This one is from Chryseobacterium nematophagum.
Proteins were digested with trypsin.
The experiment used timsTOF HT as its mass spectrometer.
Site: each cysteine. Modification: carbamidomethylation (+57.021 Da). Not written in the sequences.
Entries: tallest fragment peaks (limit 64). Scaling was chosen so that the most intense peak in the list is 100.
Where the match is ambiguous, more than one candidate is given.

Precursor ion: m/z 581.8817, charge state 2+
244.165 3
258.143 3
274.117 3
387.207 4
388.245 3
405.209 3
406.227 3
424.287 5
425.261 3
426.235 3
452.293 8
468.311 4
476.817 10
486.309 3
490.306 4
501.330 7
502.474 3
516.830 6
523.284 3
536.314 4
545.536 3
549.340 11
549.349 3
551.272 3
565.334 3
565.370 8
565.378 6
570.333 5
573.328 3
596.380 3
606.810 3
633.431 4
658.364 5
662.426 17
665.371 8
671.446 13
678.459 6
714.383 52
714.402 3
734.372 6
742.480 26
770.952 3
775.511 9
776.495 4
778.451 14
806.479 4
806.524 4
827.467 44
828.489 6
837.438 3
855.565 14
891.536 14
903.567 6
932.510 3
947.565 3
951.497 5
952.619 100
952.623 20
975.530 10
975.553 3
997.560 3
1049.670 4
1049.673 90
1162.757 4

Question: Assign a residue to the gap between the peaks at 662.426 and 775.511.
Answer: Taking the difference yields 113.085, in agreement with leucine or isoleucine (L/I), residue mass 113.084.

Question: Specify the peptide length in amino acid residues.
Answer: It has 11 residues.

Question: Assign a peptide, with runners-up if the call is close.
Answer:
* LPPLAGIILQK - very strong, 99%

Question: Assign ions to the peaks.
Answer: 952.619 y9 | 1049.673 y10 | 742.480 y7 | 662.426 b7 | 855.565 y8 | 671.446 y6 | 549.340 b6 | 476.817 y9(2+) | 775.511 b8 | 565.370 int. PLAGII | 516.830 y10-NH3(2+) | 1162.757 precursor | 258.143 y2-NH3
Likely interfering peptide: CILLEVVYR (2+, m/z 582.82): 387.207 b3 | 778.451 y6 | 827.467 b7 | 891.536 y7